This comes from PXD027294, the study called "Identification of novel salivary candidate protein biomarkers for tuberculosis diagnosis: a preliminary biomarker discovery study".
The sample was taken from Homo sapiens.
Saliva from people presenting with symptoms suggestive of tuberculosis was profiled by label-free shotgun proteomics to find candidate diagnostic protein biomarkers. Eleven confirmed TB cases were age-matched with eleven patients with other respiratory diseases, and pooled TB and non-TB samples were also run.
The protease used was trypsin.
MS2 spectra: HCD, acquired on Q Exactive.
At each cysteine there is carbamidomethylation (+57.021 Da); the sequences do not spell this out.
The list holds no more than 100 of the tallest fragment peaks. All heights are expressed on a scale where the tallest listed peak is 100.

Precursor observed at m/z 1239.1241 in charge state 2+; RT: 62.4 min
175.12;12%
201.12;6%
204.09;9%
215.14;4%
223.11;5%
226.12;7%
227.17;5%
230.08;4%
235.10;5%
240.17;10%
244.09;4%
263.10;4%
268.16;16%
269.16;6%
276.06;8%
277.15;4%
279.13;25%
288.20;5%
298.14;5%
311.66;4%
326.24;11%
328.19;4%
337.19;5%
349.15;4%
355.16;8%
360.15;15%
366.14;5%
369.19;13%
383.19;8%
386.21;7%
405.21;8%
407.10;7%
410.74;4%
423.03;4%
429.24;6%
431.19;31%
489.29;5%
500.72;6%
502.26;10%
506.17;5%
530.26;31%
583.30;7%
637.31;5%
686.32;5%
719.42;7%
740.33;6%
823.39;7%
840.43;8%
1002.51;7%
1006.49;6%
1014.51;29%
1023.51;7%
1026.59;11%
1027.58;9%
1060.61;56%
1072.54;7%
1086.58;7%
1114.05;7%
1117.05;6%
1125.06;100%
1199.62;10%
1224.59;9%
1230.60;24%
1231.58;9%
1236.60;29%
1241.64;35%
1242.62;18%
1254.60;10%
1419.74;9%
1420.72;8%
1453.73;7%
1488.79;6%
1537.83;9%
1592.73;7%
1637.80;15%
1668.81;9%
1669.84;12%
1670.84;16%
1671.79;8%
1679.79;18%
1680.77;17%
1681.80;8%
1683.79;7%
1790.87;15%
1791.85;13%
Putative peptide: LDGFPPGRPSPDNLNQICLPNR
Chance of being right: 90%
Alternatives: none in contention
Formula: C107H169N33O33S | Calculated monoisotopic mass: 2476.2281 Da | Intensity explained: 33% | Bond coverage: 8 of 21 | Protein match: Extracellular matrix protein 1 (ECM1, Q16610) | Species: Homo sapiens
Annotated peaks:
  1125.06 y20²⁺
  1241.64 y10
  530.26 b5
  1236.60 b12
  1014.51 y8
  1230.60 precursor-NH3²⁺
  1637.80 y14
  369.19 y3-NH3
  175.12 y1
  502.26 a5
  840.43 b8
  1453.73 y12
  386.21 y3
  201.12 a2